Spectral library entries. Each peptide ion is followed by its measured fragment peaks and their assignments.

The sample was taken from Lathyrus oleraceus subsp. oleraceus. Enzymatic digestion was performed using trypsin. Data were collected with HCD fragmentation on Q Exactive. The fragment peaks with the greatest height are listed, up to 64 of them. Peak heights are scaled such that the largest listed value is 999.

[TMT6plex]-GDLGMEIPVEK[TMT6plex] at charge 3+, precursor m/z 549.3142
110.071; I=40
112.087; I=49
119.049; I=44
120.081; I=573
136.076; I=208
152.071; I=53
155.118; I=47
158.092; I=50
169.133; I=269
175.112; I=38
175.119; I=243
176.159; I=44
197.129; I=78
198.076; I=112
201.123; I=131
229.118; I=42
230.170; I=426 "intact tag"
287.191; I=47 "b1"
297.144; I=66
312.178; I=69
317.202; I=84
338.181; I=46
339.167; I=39
343.254; I=37
351.222; I=59 "y4^2"
359.250; I=36 "y1-NH3"
360.245; I=71
376.275; I=319 "y1"
400.276; I=73
402.218; I=260 "b2"
432.229; I=999
440.260; I=39
447.315; I=38
452.224; I=45
487.308; I=51 "a3"
505.318; I=491 "y2"
515.303; I=141 "b3"
517.320; I=76
523.024; I=38
529.321; I=52
534.345; I=56
544.329; I=41 "a4"
545.313; I=329
572.324; I=541 "b4"
579.254; I=60
580.282; I=83
586.372; I=51 "y3-H2O"
596.279; I=39
604.389; I=170 "y3"
608.325; I=67
658.361; I=84
675.317; I=38
675.369; I=201 "a5"
692.383; I=39
701.439; I=265 "y4"
703.363; I=378 "b5"
709.364; I=61
759.405; I=54
804.409; I=180 "a6"
813.720; I=38
832.406; I=278 "b6"
864.608; I=46
1148.931; I=44
1505.911; I=50
How sure: secure

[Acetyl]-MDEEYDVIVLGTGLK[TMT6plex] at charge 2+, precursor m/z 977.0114
136.076; I=81 "imm. Y"
143.229; I=56
144.980; I=55
146.063; I=121 "a1"
168.635; I=63
174.058; I=300 "b1"
174.869; I=54
185.165; I=62
199.072; I=59
199.891; I=69
203.469; I=57
214.440; I=65
217.082; I=203 "int DE-CO"
217.133; I=89
230.170; I=289 "intact tag"
235.174; I=77
241.082; I=118 "int EE-H2O"
242.813; I=63
245.077; I=999 "int DE"
247.129; I=95
259.093; I=238 "int EE"
271.598; I=67
279.097; I=111 "int YD"
289.085; I=625 "b2"
328.113; I=102
356.109; I=214 "int DEE-H2O"
374.120; I=613 "int DEE"
376.275; I=514 "y1"
378.747; I=73
387.803; I=74
390.130; I=164 "a3"
408.140; I=162 "int EYD"
418.128; I=510 "b3"
442.209; I=82
489.361; I=110 "y2"
519.172; I=104
537.185; I=110 "int DEEY"
546.382; I=275 "y3"
547.170; I=576 "b4"
587.244; I=88
588.080; I=79
647.430; I=234 "y4"
652.208; I=159
661.963; I=98
704.452; I=601 "y5"
817.535; I=270 "y6"
826.000; I=107
864.608; I=118
916.604; I=171 "y7"
1176.825; I=131
1184.897; I=101
1290.161; I=110
1475.385; I=119
1708.973; I=95
1866.832; I=103
1928.297; I=122
How sure: secure

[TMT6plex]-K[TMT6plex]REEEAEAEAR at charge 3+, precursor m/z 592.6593
112.087; I=128 "imm. R-NH3"
114.066; I=95
115.087; I=83
116.071; I=112
155.081; I=36
155.126; I=48
156.123; I=43
157.133; I=35
158.092; I=250 "y1-NH3"
158.136; I=50
159.133; I=45
173.092; I=40 "int EA-CO"
173.150; I=50
175.119; I=624 "y1"
186.124; I=40
187.108; I=53
201.087; I=119 "int EA"
229.129; I=190 "y2-NH3"
230.170; I=255 "intact tag"
246.156; I=999 "y2"
247.197; I=47
280.220; I=36
351.257; I=77
368.224; I=37
372.268; I=36 "b2^2"
428.276; I=50 "b3-NH3^2"
434.919; I=76
436.790; I=69 "b3^2"
444.250; I=108
446.235; I=145 "y4"
467.930; I=69
478.800; I=45
487.313; I=97
501.312; I=79 "b4^2"
522.276; I=53
543.323; I=57
551.834; I=69
557.319; I=128 "b5-NH3^2"
565.833; I=145 "b5^2"
578.988; I=38
586.984; I=154 "prec-NH3^3"
587.355; I=37
601.352; I=49 "b6^2"
643.365; I=64
646.316; I=95 "y6"
651.874; I=250
657.359; I=192 "b7-NH3^2"
665.872; I=408 "b7^2"
687.397; I=80
692.876; I=39 "b8-NH3^2"
701.387; I=95 "b8^2"
751.914; I=182
757.401; I=41 "b9-NH3^2"
765.912; I=144 "b9^2"
775.357; I=66 "y7"
780.407; I=38
792.899; I=39
801.411; I=122
801.912; I=134
809.425; I=57
809.924; I=137
904.398; I=42 "y8"
1033.440; I=38 "y9"
1345.696; I=40
How sure: secure

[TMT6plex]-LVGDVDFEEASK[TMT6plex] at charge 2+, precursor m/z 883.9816
120.081; I=38 "imm. F"
156.123; I=12
173.149; I=72
175.119; I=26
175.156; I=28
176.159; I=30
186.153; I=80
188.160; I=60
215.103; I=14 "int DV"
222.157; I=11
229.167; I=34
229.186; I=17
230.170; I=999 "intact tag"
235.107; I=16 "int DF-CO"
248.181; I=16
259.092; I=17 "int EE"
263.103; I=11 "int DF"
272.124; I=28 "int VGD"
277.119; I=14 "int FE"
288.203; I=26
308.191; I=18
312.178; I=13
313.244; I=11
315.259; I=274 "a1"
342.252; I=12
342.271; I=24
343.197; I=11
343.254; I=485 "b1"
376.275; I=130 "y1"
387.151; I=14 "int GDVD"
392.145; I=22 "int DFE"
406.161; I=18 "int FEE"
414.328; I=49 "a2"
442.322; I=133 "b2"
445.298; I=12 "y2-H2O"
463.307; I=127 "y2"
486.221; I=19
499.344; I=43 "b3"
534.345; I=143 "y3"
542.385; I=39
614.371; I=328 "b4"
645.374; I=22 "y4-H2O"
663.387; I=74 "y4"
673.371; I=11
713.439; I=50 "b5"
792.430; I=51 "y5"
827.459; I=15
828.465; I=201 "b6"
939.499; I=88 "y6"
947.543; I=19 "a7"
975.534; I=38 "b7"
1054.527; I=39 "y7"
1081.494; I=11
1104.581; I=38 "b8"
1153.598; I=45 "y8"
1205.620; I=14 "a9"
1233.621; I=50 "b9"
1268.624; I=12 "y9"
1304.661; I=12 "b10"
1325.644; I=40 "y10"
1424.709; I=32 "y11"
1597.046; I=14
1609.838; I=28
1611.847; I=37
How sure: secure

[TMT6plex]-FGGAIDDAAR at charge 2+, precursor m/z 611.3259
110.072; I=120
112.087; I=75 "imm. R-NH3"
114.066; I=39
115.087; I=64
116.071; I=56
120.081; I=75 "imm. F"
136.076; I=64
158.092; I=183 "y1-NH3"
173.150; I=81
175.119; I=511 "y1"
176.160; I=39
186.153; I=98
187.072; I=34 "int DA"
188.159; I=86
212.103; I=32
229.130; I=92 "y2-NH3"
230.170; I=999 "intact tag"
246.156; I=45 "y2"
247.197; I=27
248.181; I=48
273.212; I=67
282.156; I=25
300.167; I=30 "y3-NH3"
301.207; I=27
302.098; I=25 "int DDA"
315.259; I=46
317.193; I=443 "y3"
343.254; I=29
344.145; I=27 "int IDD"
345.197; I=120
345.224; I=83
349.243; I=82 "a1"
361.209; I=46
365.239; I=35
376.276; I=180
377.239; I=85 "b1"
393.233; I=37
415.193; I=25 "y4-NH3"
432.220; I=278 "y4"
434.260; I=50 "b2"
446.245; I=34
447.314; I=45
474.240; I=63
489.359; I=49
491.281; I=102 "b3"
518.351; I=35
534.323; I=80 "a4"
557.766; I=40
562.319; I=280 "b4"
647.409; I=27 "a5"
652.425; I=46
675.404; I=49 "b5"
772.405; I=53
790.429; I=93 "b6"
845.408; I=59 "y9"
876.435; I=28
878.519; I=27
905.457; I=187 "b7"
976.491; I=30 "b8"
992.480; I=38
1049.505; I=41
1064.518; I=39
1066.525; I=99
1067.521; I=111
How sure: secure

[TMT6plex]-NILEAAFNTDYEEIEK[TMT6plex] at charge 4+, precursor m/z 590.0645
120.081; I=721 "imm. F"
136.071; I=45
136.076; I=517 "imm. Y"
171.076; I=52
189.087; I=47 "int TD-CO"
191.118; I=107
197.128; I=58
199.071; I=68 "int TD-H2O"
215.139; I=90 "int LE-CO"
216.098; I=91 "int NT"
217.082; I=79 "int TD"
230.170; I=430 "intact tag"
235.107; I=53
241.082; I=54 "int EE-H2O"
243.134; I=55 "int LE"
250.119; I=81
259.092; I=69 "int EE"
263.103; I=142
265.118; I=80 "int YE-CO"
277.118; I=55
285.695; I=68
293.114; I=87 "int YE"
299.168; I=45
306.198; I=44
313.113; I=52 "int NTD-H2O"
316.218; I=73 "a1"
331.125; I=76 "int NTD"
334.140; I=111
344.213; I=480 "b1"
346.140; I=57
350.216; I=89
376.275; I=730 "y1"
385.734; I=57
429.302; I=308 "a2"
457.297; I=999 "b2"
487.308; I=85 "y2-H2O"
505.318; I=960 "y2"
542.386; I=72 "a3"
570.381; I=467 "b3"
593.318; I=47
618.401; I=247 "y3"
649.716; I=45
671.430; I=73 "a4"
699.423; I=954 "b4"
729.436; I=59 "y4-H2O"
741.878; I=47
747.443; I=154 "y4"
769.460; I=43
770.460; I=442 "b5"
841.499; I=305 "b6"
858.482; I=50 "y5-H2O"
864.616; I=51
876.488; I=107 "y5"
903.198; I=46
988.574; I=58 "b7"
1025.761; I=45
1104.585; I=52
1162.173; I=44
1176.807; I=46
1290.046; I=52
1400.571; I=57
1694.584; I=51
1780.295; I=45
2216.065; I=59
How sure: secure